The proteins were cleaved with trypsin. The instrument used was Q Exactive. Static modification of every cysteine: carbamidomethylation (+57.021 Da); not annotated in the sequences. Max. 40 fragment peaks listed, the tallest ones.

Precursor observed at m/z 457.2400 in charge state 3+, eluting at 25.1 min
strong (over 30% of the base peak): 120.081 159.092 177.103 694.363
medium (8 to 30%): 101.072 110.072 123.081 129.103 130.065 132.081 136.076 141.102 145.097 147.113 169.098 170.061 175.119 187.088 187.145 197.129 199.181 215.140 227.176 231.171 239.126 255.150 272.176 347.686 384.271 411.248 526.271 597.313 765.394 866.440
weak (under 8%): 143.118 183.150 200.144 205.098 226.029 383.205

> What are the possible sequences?
GFWLTAPADVHR (99%)

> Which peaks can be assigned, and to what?
110.072: imm. H; 120.081: imm. F; 141.102: internal-AP-CO; 159.092: imm. W; 169.098: internal-AP; 175.119: y1; 177.103: a2; 187.088: b2-H2O; 187.145: internal-LT-CO; 197.129: internal-LT-H2O; 205.098: b2; 215.140: internal-LT; 347.686: y6^2+; 383.205: y7^2+; 411.248: y3; 526.271: y4; 597.313: y5; 694.363: y6; 765.394: y7; 866.440: y8

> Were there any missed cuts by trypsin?
Count: 0.

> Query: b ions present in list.
b2.

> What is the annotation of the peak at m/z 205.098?
The ion b2 accounts for m/z 205.098: the first 2 residues (GF), charge 1+.

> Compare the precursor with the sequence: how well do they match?
Theoretical m/z 457.2386; mass error +3.1 ppm.